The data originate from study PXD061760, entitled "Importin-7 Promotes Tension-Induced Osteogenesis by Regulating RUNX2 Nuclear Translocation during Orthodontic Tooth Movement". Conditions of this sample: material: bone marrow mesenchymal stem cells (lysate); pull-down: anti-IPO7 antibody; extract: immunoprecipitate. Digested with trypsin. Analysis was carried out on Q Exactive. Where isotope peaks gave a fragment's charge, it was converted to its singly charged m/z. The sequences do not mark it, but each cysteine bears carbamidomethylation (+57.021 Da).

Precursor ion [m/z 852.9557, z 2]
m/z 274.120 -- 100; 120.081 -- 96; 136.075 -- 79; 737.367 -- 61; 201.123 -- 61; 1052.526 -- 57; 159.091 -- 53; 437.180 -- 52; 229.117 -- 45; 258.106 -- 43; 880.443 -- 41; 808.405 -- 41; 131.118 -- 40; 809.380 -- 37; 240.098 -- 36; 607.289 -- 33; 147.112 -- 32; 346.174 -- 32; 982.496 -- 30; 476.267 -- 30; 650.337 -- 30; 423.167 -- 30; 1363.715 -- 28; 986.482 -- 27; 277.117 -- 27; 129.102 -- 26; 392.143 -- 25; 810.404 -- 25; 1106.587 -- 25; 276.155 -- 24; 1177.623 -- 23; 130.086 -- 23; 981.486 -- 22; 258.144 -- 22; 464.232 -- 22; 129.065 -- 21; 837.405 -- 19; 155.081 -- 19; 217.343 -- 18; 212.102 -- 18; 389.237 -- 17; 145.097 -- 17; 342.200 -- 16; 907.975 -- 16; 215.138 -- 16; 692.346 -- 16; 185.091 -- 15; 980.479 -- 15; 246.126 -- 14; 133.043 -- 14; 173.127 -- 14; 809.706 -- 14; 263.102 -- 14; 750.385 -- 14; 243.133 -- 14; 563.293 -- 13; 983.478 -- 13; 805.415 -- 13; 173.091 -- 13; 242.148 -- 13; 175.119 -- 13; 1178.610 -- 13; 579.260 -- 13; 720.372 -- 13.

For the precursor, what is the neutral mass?
From (m/z − 1.00728) × 2 we get 1703.897 Da.

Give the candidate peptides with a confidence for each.
  DIIWATSLLLDSETK (prob. 95%)

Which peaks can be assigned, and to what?
147.11 [y1], 464.23 [y4], 579.26 [y5], 692.35 [y6], 1106.59 [y10], 1177.62 [y11], 229.12 [b2], 342.20 [b3], 129.10 [y1-H2O], 130.09 [y1-NH3], 201.12 [a2], 159.09 [immonium W]